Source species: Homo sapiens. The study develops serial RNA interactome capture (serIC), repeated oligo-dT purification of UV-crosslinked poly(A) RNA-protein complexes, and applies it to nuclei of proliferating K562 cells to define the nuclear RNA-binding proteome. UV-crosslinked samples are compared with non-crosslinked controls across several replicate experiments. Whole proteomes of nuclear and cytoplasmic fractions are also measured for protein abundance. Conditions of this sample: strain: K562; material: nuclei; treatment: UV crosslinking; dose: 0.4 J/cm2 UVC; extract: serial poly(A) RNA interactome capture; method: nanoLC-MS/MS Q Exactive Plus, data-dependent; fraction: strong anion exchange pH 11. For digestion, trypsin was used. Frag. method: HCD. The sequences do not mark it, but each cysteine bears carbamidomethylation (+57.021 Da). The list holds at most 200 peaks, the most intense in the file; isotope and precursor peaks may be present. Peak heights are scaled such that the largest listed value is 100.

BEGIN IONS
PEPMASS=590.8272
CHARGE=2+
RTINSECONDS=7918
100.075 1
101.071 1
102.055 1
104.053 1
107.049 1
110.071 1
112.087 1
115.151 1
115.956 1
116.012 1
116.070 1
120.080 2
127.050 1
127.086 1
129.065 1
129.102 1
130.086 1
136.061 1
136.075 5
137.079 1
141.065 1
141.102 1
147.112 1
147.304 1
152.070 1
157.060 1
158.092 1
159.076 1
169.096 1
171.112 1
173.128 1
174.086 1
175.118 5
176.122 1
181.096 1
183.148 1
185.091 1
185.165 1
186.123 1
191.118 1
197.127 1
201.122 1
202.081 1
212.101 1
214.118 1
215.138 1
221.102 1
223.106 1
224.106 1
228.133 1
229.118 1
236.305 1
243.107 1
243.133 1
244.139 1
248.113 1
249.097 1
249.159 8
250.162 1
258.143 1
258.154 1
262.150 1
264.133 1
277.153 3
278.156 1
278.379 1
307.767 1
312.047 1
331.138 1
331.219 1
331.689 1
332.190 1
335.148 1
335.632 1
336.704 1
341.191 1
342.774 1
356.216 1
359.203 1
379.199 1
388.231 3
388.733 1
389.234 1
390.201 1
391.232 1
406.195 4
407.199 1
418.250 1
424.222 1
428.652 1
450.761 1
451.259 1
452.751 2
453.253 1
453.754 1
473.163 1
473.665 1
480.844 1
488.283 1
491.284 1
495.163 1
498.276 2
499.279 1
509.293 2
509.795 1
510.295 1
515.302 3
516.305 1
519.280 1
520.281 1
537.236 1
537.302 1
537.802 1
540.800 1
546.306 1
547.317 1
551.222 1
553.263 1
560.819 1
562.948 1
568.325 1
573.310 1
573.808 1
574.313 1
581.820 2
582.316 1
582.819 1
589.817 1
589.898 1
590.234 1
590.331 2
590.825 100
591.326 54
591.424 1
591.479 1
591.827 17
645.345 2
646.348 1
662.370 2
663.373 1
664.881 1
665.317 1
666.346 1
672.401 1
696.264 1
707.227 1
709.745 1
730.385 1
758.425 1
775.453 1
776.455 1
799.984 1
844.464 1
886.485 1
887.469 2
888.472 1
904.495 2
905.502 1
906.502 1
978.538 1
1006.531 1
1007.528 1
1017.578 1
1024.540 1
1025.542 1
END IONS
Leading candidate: YIEIFPSRR
How sure: confident
Modified residues: none | Elemental formula: C55H85N15O14 | Mass error: -0.2 ppm | Matched intensity: 92% | Protein match: G-rich sequence factor 1 (GRSF1, Q12849) | Location: 318-326 | Taxon: Homo sapiens | Residues whose order the peaks leave open: none
Annotation:
ion	m/z
prec(2+)	590.825
prec(2+)+i	591.326
prec(2+)+2i	591.827
a2	249.159
y1	175.118
Imm-Y	136.075
b3	406.195
b2	277.153
y6(2+)	388.231
y4	515.302
y7(2+)	452.751
y5	662.370
y7	904.495
y8(2+)	509.293
y7-17	887.469
prec-18(2+)	581.820
y5-17	645.345
Imm-F	120.080
y4-17	498.276
prec-18(2+)+i	582.316
y6	775.453
Imm-R-17	112.087
a2+i	250.162
y6-17	758.425
y6(2+)+i	388.733
y5(2+)	331.689
b4	519.280
y7(2+)+i	453.253
internal IE	243.133
y7+i	905.502
b8	1006.531
y4(2+)	258.154
b3+i	407.199
y8(2+)+i	509.795
y7-17+i	888.472
y4+i	516.305
prec-18(2+)+2i	582.819
b2+i	278.156
b8+i	1007.528
y5+i	663.373
internal IE-28	215.138
y5-17+i	646.348
y4-17+i	499.279
internal PSR	341.191
a4	491.284
Imm-Y+i	137.079
y5(2+)+i	332.190
b5	666.346
b4+i	520.281
y1+i	176.122
y8(2+)+2i	510.295
y2	331.219
y7-18	886.485
Imm-E	102.055
y6+i	776.455
a8	978.538
y6(2+)+2i	389.234
y7+2i	906.502
y8	1017.578
y3	418.250
internal SR	244.139
y1-17	158.092
internal IEI	356.216
internal EIF	390.201
internal PS	185.091
y7(2+)+2i	453.754